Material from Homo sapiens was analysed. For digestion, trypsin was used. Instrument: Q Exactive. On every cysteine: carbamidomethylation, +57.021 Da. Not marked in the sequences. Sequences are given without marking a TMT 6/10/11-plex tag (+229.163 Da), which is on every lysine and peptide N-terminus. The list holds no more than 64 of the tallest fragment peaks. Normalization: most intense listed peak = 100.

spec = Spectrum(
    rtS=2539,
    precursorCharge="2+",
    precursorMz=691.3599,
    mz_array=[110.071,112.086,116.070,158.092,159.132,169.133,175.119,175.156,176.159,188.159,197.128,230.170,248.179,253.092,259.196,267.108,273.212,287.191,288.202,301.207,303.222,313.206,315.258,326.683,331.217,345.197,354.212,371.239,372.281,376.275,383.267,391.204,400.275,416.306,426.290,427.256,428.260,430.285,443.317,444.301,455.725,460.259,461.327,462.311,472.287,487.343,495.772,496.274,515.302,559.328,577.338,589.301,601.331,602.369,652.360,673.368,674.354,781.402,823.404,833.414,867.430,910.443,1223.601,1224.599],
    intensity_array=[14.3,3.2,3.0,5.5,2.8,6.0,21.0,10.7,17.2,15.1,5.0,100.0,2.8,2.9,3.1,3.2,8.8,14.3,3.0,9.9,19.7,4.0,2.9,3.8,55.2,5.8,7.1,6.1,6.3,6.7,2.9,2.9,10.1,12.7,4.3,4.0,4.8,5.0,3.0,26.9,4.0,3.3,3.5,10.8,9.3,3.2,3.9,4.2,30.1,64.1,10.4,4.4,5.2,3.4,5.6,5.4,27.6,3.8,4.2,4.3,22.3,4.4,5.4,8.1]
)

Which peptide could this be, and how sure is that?
AVDHEETPVR
Assignment confidence: 90%

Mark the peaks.
230.17 → whole tag
515.30 → b3+
867.43 → y7+
175.12 → y1+
110.07 → imm H
400.28 → b2+
301.21 → b1+
472.29 → y4+
273.21 → a1+
354.21 → y3-NH3+
372.28 → a2+
371.24 → y3+
652.36 → b4+
158.09 → y1-NH3+
601.33 → y5+
910.44 → b6+
455.73 → b6++
781.40 → b5+
112.09 → imm R-NH3
391.20 → b5++

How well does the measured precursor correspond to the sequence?
Error -10.7 ppm vs. calculated m/z 691.3673.

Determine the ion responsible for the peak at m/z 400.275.
That peak, m/z 400.275, is b2+: the first 2 residues (AV), charge 1+.

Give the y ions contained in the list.
y1, y3, y4, y5 and y7.